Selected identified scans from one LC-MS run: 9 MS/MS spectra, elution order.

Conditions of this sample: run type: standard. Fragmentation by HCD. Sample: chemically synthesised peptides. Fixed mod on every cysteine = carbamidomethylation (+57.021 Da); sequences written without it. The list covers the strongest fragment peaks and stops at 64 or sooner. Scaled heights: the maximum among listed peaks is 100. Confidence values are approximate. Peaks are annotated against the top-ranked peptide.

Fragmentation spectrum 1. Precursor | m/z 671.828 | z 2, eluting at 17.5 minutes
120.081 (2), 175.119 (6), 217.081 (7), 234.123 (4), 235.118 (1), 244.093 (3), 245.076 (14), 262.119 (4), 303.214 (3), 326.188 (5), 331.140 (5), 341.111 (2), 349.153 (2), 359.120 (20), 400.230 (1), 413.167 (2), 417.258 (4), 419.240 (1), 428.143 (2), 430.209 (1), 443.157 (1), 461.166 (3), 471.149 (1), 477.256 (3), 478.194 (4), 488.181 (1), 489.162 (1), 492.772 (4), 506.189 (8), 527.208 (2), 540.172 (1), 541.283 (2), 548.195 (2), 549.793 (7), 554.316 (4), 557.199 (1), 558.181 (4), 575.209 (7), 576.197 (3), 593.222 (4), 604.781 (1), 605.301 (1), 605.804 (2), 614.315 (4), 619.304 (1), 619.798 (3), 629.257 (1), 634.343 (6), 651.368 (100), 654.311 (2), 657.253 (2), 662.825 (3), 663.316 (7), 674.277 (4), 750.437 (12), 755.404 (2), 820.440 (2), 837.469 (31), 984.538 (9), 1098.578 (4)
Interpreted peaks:
175.119 y1
303.214 y2
417.258 y3
554.316 y4
651.368 y5
326.188 y5^2
750.437 y6
837.469 y7
419.240 y7^2
984.538 y8
492.772 y8^2
1098.578 y9
549.793 y9^2
614.315 y10^2
245.076 b2
359.120 b3
506.189 b4
593.222 b5
400.230 y3-NH3
634.343 y5-NH3
820.440 y7-NH3
541.283 y9-NH3^2
605.804 y10-NH3^2
341.111 b3-H2O
488.181 b4-H2O
489.162 b4-NH3
575.209 b5-H2O
576.197 b5-NH3
674.277 b6-H2O
217.081 a2
478.194 a4
662.825 precursor-H2O^2
663.316 precursor-NH3^2
234.123 internal NF-CO
235.118 internal PH
244.093 internal EN
262.119 internal NF
331.140 internal NFS-H2O
349.153 internal NFS
477.256 internal PHNK
120.081 immonium F
Assignment: DENFSVPHNKR
How sure: 0.99
Competing matches: none in contention
Order not fixed by the main ion series: none

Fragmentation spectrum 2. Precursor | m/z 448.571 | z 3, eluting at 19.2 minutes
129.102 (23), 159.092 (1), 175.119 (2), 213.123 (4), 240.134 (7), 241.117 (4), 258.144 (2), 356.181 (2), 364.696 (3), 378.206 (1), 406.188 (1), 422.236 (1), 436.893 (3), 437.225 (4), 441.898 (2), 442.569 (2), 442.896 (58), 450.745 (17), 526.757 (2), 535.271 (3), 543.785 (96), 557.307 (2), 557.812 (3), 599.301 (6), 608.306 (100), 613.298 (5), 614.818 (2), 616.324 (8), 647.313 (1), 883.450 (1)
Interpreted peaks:
175.119 y1
406.188 y3
616.324 y5
422.236 y7^2
450.745 y8^2
543.785 y9^2
608.306 y10^2
258.144 b2
364.696 b6^2
599.301 y5-NH3
378.206 y6-NH3^2
883.450 y8-NH3
535.271 y9-NH3^2
240.134 b2-H2O
241.117 b2-NH3
356.181 b6-NH3^2
442.569 precursor-H2O^3
442.896 precursor-NH3^3
159.092 immonium W
Assignment: KEWGARPLACR
How sure: 0.99
Competing matches: none in contention
Order not fixed by the main ion series: A5-R6, P7-L8, A9-C10

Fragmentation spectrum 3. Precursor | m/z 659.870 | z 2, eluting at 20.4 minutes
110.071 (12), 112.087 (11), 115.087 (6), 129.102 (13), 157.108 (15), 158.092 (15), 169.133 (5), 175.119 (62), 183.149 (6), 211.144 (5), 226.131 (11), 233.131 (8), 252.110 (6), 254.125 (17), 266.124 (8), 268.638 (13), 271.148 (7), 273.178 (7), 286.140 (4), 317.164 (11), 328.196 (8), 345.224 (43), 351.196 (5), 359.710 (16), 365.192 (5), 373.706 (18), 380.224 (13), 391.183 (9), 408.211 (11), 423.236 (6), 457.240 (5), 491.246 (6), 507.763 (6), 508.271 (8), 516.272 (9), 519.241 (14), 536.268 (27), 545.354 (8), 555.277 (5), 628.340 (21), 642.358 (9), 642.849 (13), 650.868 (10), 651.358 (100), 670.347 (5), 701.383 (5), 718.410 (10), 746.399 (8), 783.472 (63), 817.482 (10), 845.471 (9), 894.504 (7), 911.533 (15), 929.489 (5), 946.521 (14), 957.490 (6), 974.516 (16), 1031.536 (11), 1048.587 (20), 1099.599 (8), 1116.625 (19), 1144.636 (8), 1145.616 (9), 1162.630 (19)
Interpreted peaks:
175.119 y1
345.224 y3
783.472 y7
911.533 y8
1048.587 y9
1162.630 y10
271.148 b2
408.211 b3
536.268 b4
317.164 b5^2
746.399 b6
373.706 b6^2
845.471 b7
423.236 b7^2
974.516 b8
1031.536 b9
516.272 b9^2
157.108 y1-H2O
158.092 y1-NH3
328.196 y3-NH3
457.240 y4-NH3
894.504 y8-NH3
254.125 b2-NH3
391.183 b3-NH3
519.241 b4-NH3
365.192 b6-NH3^2
957.490 b8-NH3
507.763 b9-NH3^2
508.271 a4
718.410 a6
817.482 a7
946.521 a8
650.868 precursor-H2O^2
651.358 precursor-NH3^2
183.149 internal PI-CO
211.144 internal PI
252.110 internal NH
266.124 internal HQ
286.140 internal VEG
110.071 immonium H
112.087 immonium R-NH3
Assignment: RNHQPIVEGLR
How sure: 0.99
Competing matches: none in contention
Order not fixed by the main ion series: none

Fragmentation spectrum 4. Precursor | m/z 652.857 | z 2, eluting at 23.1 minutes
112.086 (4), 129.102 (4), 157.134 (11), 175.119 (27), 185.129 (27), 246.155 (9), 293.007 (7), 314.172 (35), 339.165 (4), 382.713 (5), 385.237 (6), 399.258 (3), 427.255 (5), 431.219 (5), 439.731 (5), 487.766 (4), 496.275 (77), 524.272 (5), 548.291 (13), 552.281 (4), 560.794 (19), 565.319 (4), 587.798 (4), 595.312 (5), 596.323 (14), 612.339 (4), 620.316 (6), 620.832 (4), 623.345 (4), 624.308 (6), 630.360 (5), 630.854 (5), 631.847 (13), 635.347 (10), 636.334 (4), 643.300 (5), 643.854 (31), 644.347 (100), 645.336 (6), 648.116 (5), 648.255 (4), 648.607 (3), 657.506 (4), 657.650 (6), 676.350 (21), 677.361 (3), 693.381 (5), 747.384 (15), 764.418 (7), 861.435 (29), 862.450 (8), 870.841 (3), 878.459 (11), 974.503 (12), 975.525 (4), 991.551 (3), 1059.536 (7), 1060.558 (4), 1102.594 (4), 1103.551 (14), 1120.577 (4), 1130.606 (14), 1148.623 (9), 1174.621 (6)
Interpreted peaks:
175.119 y1
246.155 y2
565.319 y4
693.381 y5
764.418 y6
382.713 y6^2
878.459 y7
439.731 y7^2
991.551 y8
496.275 y8^2
1120.577 y9
560.794 y9^2
596.323 y10^2
185.129 b2
314.172 b3
427.255 b4
612.339 b6
1130.606 b10
385.237 y3-NH3
548.291 y4-NH3
676.350 y5-NH3
747.384 y6-NH3
861.435 y7-NH3
431.219 y7-NH3^2
974.503 y8-NH3
487.766 y8-NH3^2
1102.594 y9-H2O
1103.551 y9-NH3
552.281 y9-NH3^2
587.798 y10-NH3^2
524.272 b5-NH3
595.312 b6-NH3
157.134 a2
399.258 a4
643.854 precursor-H2O^2
644.347 precursor-NH3^2
112.086 immonium R-NH3
Assignment: LAELNAQYRAR
How sure: 0.99
Competing matches: none in contention
Order not fixed by the main ion series: Y8-R9

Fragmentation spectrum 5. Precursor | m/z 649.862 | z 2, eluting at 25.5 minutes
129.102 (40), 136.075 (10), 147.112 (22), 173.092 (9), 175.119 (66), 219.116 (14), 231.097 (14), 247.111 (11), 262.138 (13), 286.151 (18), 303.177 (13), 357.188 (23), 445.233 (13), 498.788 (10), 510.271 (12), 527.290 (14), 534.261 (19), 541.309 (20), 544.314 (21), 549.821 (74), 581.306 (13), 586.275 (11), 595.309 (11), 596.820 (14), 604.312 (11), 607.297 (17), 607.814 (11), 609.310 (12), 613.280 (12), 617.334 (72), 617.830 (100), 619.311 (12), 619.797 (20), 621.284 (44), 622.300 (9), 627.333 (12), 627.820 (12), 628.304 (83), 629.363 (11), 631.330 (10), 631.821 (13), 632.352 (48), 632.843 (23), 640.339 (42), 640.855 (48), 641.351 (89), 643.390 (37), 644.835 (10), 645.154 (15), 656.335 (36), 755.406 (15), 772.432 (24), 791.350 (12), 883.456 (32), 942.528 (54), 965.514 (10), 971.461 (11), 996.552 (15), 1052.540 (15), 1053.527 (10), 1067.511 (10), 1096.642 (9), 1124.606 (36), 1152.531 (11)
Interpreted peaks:
175.119 y1
303.177 y2
544.314 y4
643.390 y5
772.432 y6
942.528 y8
549.821 y9^2
357.188 b3
527.290 b5
656.335 b6
755.406 b7
883.456 b8
996.552 b9
1124.606 b10
286.151 y2-NH3
541.309 y9-NH3^2
510.271 b5-NH3
173.092 a2
640.855 precursor-H2O^2
641.351 precursor-NH3^2
Assignment: AERGLEVQIQR
How sure: 0.99
Competing matches: none in contention
Order not fixed by the main ion series: A1-E2, G4-L5

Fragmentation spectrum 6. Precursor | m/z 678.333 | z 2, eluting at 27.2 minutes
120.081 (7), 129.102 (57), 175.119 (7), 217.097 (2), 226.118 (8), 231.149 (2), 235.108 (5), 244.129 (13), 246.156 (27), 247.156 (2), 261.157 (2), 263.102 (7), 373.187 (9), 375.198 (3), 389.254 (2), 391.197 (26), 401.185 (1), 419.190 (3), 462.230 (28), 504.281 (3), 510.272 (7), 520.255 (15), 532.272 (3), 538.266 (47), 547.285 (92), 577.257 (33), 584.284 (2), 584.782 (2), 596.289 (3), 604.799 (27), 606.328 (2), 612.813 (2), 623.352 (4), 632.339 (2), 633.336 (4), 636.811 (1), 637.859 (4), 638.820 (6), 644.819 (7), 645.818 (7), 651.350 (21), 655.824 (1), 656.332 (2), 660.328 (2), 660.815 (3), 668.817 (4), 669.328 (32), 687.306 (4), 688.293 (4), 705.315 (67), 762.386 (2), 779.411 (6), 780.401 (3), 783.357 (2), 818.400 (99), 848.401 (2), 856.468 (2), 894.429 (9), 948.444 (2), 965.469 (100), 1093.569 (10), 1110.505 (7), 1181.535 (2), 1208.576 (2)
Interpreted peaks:
175.119 y1
246.156 y2
375.198 y3
462.230 y4
577.257 y5
705.315 y6
818.400 y7
965.469 y8
1093.569 y9
547.285 y9^2
604.799 y10^2
263.102 b2
391.197 b3
538.266 b4
651.350 b5
779.411 b6
894.429 b7
1110.505 b9
687.306 y6-H2O
688.293 y6-NH3
948.444 y8-NH3
596.289 y10-NH3^2
373.187 b3-H2O
520.255 b4-H2O
633.336 b5-H2O
762.386 b6-NH3
235.108 a2
510.272 a4
623.352 a5
669.328 precursor-H2O^2
244.129 internal DK
261.157 internal FL
389.254 internal KFL
504.281 internal DKFL
120.081 immonium F
Assignment: FDKFLQDSEAR
How sure: 0.99
Competing matches: none in contention
Order not fixed by the main ion series: none

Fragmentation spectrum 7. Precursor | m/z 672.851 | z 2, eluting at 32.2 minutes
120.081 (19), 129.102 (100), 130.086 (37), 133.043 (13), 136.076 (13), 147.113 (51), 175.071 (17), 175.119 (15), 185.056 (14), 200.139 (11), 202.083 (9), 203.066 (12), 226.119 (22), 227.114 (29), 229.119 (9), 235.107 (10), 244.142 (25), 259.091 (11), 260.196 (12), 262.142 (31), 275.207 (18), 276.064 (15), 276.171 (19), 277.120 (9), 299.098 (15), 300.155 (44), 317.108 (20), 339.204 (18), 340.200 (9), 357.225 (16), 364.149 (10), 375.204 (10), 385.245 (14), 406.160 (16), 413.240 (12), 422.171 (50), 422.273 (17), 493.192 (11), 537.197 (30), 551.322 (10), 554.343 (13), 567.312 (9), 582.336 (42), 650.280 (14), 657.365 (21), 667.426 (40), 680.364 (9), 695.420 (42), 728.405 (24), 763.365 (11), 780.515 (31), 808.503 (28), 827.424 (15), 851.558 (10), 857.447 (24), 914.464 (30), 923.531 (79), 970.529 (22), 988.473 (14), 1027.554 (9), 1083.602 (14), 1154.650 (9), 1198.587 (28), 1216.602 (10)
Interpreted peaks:
147.113 y1
262.142 y2
422.171 y3
537.197 y4
650.280 y5
763.365 y6
988.473 y8
244.142 b2
357.225 b3
582.336 b5
695.420 b6
808.503 b7
923.531 b8
1198.587 b10
129.102 y1-H2O
130.086 y1-NH3
227.114 b2-NH3
340.200 b3-NH3
554.343 a5
667.426 a6
780.515 a7
226.119 internal PQ
229.119 internal LD
276.064 internal DC
339.204 internal LPQ
567.312 internal PQLLD
133.043 immonium C(cam)
Assignment: SRLPQLLDCDK
How sure: 0.99
Competing matches: none in contention
Order not fixed by the main ion series: S1-R2, P4-Q5
Probable co-eluting peptide: DSNLSFEEFKK (2+, m/z 672.33): b2 203.066, y2 275.207, b3 317.108, y3 422.273, y4 551.322, y5 680.364, y6 827.424, y7 914.464

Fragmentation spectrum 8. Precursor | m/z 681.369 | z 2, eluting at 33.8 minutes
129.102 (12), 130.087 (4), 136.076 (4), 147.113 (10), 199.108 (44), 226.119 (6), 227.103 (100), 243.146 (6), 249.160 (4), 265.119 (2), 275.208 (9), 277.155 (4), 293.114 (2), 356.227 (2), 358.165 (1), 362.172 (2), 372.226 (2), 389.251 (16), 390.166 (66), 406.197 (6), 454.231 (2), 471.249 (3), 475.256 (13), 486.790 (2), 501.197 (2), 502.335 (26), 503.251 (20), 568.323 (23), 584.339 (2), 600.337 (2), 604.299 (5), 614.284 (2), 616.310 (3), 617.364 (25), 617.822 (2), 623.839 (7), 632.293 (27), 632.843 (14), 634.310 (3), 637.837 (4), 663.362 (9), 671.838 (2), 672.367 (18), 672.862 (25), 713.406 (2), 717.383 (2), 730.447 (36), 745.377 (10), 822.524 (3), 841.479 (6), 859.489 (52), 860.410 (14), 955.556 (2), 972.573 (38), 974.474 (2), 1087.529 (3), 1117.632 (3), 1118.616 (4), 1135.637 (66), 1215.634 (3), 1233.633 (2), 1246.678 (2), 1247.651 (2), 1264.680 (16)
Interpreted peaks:
147.113 y1
275.208 y2
389.251 y3
502.335 y4
617.364 y5
730.447 y6
859.489 y7
972.573 y8
486.790 y8^2
1135.637 y9
568.323 y9^2
1264.680 y10
632.843 y10^2
227.103 b2
390.166 b3
503.251 b4
632.293 b5
745.377 b6
860.410 b7
1087.529 b9
1215.634 b10
129.102 y1-H2O
130.087 y1-NH3
372.226 y3-NH3
600.337 y5-NH3
841.479 y7-H2O
955.556 y8-NH3
1117.632 y9-H2O
1118.616 y9-NH3
1246.678 y10-H2O
1247.651 y10-NH3
623.839 y10-H2O^2
614.284 b5-H2O
199.108 a2
362.172 a3
475.256 a4
604.299 a5
717.383 a6
672.367 precursor-H2O^2
672.862 precursor-NH3^2
243.146 internal NK
249.160 internal YL-CO
265.119 internal EY-CO
277.155 internal YL
293.114 internal EY
356.227 internal INK
406.197 internal EYL
136.076 immonium Y
Assignment: PEYLEIDINKK
How sure: 0.99
Competing matches: none in contention
Order not fixed by the main ion series: none

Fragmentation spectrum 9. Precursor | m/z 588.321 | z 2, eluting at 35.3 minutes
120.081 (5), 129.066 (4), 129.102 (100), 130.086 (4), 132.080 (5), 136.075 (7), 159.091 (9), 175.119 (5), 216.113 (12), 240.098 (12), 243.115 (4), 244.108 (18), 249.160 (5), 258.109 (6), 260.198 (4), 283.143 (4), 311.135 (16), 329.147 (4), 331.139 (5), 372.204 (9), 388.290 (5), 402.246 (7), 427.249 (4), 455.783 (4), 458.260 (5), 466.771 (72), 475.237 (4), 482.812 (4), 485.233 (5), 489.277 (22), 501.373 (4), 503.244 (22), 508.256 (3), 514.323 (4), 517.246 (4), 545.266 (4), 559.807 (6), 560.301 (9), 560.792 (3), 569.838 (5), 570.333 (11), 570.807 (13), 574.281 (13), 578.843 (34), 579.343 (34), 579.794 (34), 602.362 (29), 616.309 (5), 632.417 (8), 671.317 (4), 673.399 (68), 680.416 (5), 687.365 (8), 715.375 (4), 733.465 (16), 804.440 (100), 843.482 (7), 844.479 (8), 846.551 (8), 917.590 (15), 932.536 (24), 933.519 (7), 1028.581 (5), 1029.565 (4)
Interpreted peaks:
175.119 y1
402.246 y4
489.277 y5
602.362 y6
673.399 y7
804.440 y8
932.536 y9
466.771 y9^2
559.807 y10^2
244.108 b2
372.204 b3
503.244 b4
574.281 b5
687.365 b6
458.260 y9-NH3^2
485.233 b4-H2O
216.113 a2
159.091 immonium W
Assignment: GWKMALSGGLR
How sure: 0.99
Competing matches: none in contention
Order not fixed by the main ion series: G8-L10